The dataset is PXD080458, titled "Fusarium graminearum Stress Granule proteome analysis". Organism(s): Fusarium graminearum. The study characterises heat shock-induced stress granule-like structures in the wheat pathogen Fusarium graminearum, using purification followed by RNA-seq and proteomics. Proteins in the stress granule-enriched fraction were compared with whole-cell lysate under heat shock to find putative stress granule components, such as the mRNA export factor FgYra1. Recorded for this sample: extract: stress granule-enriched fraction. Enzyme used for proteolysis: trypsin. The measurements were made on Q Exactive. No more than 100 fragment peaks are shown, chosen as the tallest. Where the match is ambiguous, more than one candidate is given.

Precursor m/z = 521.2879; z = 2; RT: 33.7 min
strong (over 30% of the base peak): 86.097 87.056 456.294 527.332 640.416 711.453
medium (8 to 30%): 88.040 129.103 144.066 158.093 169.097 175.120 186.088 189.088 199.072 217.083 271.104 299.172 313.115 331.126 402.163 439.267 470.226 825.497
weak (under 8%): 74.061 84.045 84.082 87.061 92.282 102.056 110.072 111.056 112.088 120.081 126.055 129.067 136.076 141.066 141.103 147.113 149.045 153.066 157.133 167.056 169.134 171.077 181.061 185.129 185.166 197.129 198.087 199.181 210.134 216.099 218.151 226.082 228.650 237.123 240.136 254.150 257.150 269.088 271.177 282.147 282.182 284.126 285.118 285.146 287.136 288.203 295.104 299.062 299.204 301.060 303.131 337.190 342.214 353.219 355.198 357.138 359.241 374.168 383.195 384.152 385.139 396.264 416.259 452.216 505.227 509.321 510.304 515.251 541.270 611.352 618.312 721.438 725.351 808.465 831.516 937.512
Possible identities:
- DTNALAPALR, probability 99%
Mods: none
Chemical formula: C44H76N14O15
Error: -0.2 ppm
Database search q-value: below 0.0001
Protein match: 6-phosphogluconolactonase (FUG_LOCUS244953, A0A2H3G4J2)
Residues: 13-22
Precursor neutral mass: 1040.561 Da
Matched peaks:
immonium T 74.061
immonium L/I 86.097
immonium N 87.056
a1 88.040
immonium R-17 112.088
internal AP-28 141.103
internal AL-28 157.133
y1-17 158.093
internal AP 169.097
y1 175.120
internal AL 185.129
internal NA 186.088
a2 189.088
internal TN-18 198.087
b2-18 199.072
internal TN 216.099
b2 217.083
internal APA 240.136
y2-17 271.177
internal LAP 282.182
internal TNA 287.136
y2 288.203
internal NAL 299.172
a3 303.131
b3-18 313.115
b3 331.126
y3-17 342.214
internal ALAP 353.219
y3 359.241
a4 374.168
b4-18 384.152
b4-17 385.139
b4 402.163
y4-17 439.267
y4 456.294
y5-17 510.304
b5 515.251
y5 527.332
y6 640.416
y7 711.453
y8-17 808.465
y8 825.497